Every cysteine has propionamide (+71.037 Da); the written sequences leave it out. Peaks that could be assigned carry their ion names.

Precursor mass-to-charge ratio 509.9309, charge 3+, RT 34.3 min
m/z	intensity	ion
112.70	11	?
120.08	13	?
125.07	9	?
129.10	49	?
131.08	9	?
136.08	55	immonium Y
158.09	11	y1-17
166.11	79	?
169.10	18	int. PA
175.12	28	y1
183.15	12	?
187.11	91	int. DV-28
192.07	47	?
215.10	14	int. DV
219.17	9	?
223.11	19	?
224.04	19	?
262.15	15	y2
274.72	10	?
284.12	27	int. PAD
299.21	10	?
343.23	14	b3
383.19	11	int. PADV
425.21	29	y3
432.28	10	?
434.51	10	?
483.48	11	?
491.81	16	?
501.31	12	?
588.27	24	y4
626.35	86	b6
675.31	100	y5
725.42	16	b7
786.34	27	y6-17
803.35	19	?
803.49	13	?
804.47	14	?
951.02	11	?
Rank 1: KTLPADVQSYYSR (prob. 99%)
Monoisotopic mass: 1526.7729 Da
Bonds covered: 8 of 12
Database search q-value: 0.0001
Organism: Mus musculus
Precursor neutral mass: 1526.771 Da
Residues the ladder does not order: K1-L3, P4-D6

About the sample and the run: This one is from Mus musculus. Conditions of this sample: strain: NIH-3T3; material: fibroblast cells; treatment: retroviral transduction of ARHGAP36-LAP; time: 24 hours after transduction; medium: DMEM with 10% calf serum; extract: LAP tandem affinity purification (anti-GFP and S-protein beads), on-bead digest. Proteolytic enzyme: trypsin.